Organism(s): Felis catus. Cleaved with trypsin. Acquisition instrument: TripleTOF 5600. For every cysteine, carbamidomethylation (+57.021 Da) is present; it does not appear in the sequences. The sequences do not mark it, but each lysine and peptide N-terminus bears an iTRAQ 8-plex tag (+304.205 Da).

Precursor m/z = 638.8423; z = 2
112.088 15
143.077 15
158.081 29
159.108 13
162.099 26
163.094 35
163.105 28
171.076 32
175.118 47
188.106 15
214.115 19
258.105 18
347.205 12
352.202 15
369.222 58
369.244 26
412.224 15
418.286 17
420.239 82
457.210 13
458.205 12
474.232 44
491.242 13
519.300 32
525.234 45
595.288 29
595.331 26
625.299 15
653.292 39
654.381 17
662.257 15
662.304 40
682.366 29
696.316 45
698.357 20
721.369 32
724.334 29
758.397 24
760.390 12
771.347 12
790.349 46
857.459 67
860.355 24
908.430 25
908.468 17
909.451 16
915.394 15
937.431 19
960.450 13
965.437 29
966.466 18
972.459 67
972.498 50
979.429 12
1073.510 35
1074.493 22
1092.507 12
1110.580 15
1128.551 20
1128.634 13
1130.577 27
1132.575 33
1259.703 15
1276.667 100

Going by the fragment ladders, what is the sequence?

A neutral mass of 1275.670 Da follows from the precursor at m/z 638.8423 with charge 2+.

y series, reading in from the C-terminus, initial value water plus a proton (19.018):
y1 175.118: +156.100 = R
y3 369.222: +194.104 = perhaps P + P
y5 595.331: +226.109 = a gap (could be E + P, in either order)
y6 758.397: +163.066 = Y
y7 857.459: +99.062 = V
From the last y ion up to MH+: 419.22 = D with the terminal +304.21

b series, reading in from the N-terminus, initial value a proton (1.007):
b1 420.239: +419.232 = D with the terminal +304.21
b2 519.300: +99.061 = V
b3 682.366: +163.066 = Y
b5 908.468: +226.102 = a gap (could be E + P, in either order)
From: last b ion; to: whole peptide (MH+ - H2O); difference: 350.20 = residues left unassigned

From these steps alone: DVY[226.102 Da][194.104 Da]R.

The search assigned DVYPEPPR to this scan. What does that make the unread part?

PE weighs 226.095, for the gap of 226.102.
PP weighs 194.106, for the gap of 194.104.
Peptide mass: 1275.677 Da (calculated).

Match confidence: almost certain
Fragment annotation:
* 420.239 = b1
* 857.459 = y7
* 369.222 = y3
* 175.118 = y1
* 519.300 = b2
* 682.366 = b3
* 595.331 = y5
* 758.397 = y6
* 654.381 = a3
* 908.468 = b5
* 112.088 = R-NH3 immonium
* 352.202 = y3-NH3